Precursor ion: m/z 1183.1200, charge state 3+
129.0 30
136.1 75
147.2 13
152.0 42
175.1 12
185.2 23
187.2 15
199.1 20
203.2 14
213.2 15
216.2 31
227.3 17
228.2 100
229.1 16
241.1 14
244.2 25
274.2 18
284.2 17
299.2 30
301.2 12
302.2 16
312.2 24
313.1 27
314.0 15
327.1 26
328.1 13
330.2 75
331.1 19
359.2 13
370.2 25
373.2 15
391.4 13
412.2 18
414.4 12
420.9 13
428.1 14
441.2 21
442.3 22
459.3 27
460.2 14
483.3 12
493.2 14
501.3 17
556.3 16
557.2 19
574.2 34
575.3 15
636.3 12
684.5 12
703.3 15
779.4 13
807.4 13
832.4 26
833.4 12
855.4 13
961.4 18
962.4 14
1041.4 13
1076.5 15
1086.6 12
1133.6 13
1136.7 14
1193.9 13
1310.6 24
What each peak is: no assignments
Candidates: unassigned

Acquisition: The sample derives from Mus musculus. MS used: Orbitrap Fusion Lumos. The fragment scans are low resolution (about ±0.5 m/z).